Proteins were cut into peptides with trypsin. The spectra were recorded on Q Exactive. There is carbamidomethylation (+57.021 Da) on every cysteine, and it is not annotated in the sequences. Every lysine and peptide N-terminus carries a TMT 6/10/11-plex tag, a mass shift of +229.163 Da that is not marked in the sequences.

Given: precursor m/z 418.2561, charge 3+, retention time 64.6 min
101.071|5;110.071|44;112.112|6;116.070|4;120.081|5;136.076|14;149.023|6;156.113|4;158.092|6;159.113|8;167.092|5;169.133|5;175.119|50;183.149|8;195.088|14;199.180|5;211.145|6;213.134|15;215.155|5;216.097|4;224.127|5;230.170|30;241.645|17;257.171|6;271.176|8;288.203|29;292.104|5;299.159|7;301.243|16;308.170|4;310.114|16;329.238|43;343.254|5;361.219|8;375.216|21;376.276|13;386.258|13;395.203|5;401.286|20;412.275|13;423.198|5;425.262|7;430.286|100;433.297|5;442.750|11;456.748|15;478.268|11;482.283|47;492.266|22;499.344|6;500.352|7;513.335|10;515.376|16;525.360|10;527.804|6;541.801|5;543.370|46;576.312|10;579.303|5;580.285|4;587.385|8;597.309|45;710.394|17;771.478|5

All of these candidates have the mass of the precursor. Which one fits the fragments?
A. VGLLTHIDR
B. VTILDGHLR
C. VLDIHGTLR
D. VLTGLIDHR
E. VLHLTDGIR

Selected: B, VTILDGHLR. The b and y ion matches total 4 for A, 13 for B, 3 for C, 4 for D and 3 for E.

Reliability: confident, 99%
Assigned peaks:
430.286  b2
175.119  y1
482.283  y4
543.370  b3
597.309  y5
110.071  immonium H
329.238  b1
230.170  intact tag
288.203  y2
710.394  y6
241.645  y4++
310.114  int DGH
301.243  a1
515.376  a3
213.134  y3++
195.088  int GH
412.275  b2-H2O
525.360  b3-H2O
271.176  y2-NH3
425.262  y3
299.159  y5++
158.092  y1-NH3
167.092  int GH-CO
579.303  y5-H2O
771.478  b5
423.198  int LDGH
580.285  y5-NH3
308.170  int GHL